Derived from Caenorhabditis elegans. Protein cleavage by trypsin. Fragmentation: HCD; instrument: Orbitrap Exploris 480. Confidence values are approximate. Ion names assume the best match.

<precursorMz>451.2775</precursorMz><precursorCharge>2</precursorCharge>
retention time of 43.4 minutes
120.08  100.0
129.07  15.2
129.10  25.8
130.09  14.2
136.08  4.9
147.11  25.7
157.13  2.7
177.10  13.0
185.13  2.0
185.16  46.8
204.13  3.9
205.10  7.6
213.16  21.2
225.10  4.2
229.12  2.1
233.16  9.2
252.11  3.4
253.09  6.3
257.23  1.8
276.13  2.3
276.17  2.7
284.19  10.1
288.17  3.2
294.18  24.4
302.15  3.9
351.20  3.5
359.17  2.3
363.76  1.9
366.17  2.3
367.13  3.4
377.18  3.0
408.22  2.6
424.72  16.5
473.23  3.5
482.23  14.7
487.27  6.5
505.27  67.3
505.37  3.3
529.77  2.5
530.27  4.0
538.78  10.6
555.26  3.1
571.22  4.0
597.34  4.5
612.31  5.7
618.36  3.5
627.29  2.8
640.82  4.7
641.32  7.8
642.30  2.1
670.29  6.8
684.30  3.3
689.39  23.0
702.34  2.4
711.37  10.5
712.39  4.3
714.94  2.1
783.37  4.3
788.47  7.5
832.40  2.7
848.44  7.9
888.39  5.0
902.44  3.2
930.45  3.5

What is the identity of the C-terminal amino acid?
Lysine (K)

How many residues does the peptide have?
Residues: 9.

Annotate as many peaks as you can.
* 147.11 = y1 +K
* 204.13 = y2 +G
* 351.20 = y3 +F
* 408.22 = y4 +G
* 505.27 = y5 +P
* 618.36 = y6 +I
* 689.39 = y7 +A
* 788.47 = y8 +V
* 213.16 = b2 +IV
* 284.19 = b3 +A
* 129.10 = y1-H2O
* 130.09 = y1-NH3
* 185.16 = a2
* 177.10 = internal-GF-CO
* 205.10 = internal-GF
* 302.15 = internal-PGF
* 359.17 = internal-PGFG
* 120.08 = immonium F

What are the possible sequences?
IVAIPGFGK (99%)

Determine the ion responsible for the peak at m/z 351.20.
m/z 351.20 is assigned as y3, that is, the last 3 residues (FGK), charge 1+.

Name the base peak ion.
Peak m/z 120.08 -> immonium F: the immonium ion of phenylalanine.

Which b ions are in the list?
b2 and b3.